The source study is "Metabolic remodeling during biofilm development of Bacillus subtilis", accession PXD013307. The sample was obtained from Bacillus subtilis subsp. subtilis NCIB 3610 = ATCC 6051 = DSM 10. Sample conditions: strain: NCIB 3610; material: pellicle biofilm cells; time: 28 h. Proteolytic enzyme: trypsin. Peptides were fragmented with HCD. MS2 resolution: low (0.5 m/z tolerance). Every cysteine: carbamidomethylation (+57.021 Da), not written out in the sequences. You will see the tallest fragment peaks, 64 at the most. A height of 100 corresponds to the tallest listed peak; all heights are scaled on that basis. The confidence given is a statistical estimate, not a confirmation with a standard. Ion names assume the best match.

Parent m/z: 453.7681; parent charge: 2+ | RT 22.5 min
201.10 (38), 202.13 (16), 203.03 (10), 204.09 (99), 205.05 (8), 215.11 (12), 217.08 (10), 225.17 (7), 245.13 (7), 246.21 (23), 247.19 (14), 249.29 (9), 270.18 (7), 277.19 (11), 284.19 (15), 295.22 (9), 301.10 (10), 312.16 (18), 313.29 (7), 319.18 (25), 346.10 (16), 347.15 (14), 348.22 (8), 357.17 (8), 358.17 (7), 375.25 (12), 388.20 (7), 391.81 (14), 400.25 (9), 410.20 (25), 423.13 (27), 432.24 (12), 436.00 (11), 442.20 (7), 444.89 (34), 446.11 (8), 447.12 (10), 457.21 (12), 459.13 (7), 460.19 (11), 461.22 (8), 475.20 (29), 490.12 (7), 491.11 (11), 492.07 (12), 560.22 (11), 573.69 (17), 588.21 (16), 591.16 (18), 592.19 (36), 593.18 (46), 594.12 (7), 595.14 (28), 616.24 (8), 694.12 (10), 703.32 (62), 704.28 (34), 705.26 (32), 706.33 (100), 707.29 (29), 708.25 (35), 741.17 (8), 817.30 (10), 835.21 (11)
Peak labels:
| m/z | ion |
|---|---|
| 204.09 | y2 +GK |
| 319.18 | y3 +D |
| 432.24 | y4 +I |
| 595.14 | y5 +Y |
| 708.25 | y6 +L |
| 312.16 | b2 +K(+70.04)L |
| 475.20 | b3 +Y |
| 588.21 | b4 +I |
| 703.32 | b5 +D |
| 301.10 | y3-H2O |
| 295.22 | b2-NH3 |
| 457.21 | b3-H2O |
| 284.19 | a2 |
| 444.89 | parent-H2O²⁺ |
| 704.28 | b5 iso1 |
Assignment: K(+70.04)LYIDGK 0.90
Mods: butyrylation on K1 | Monoisotopic mass: 905.5222 Da | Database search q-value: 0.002 | Protein: Putative aldehyde dehydrogenase DhaS (dhaS, O34660) | Location: 21-27 | Species: Bacillus subtilis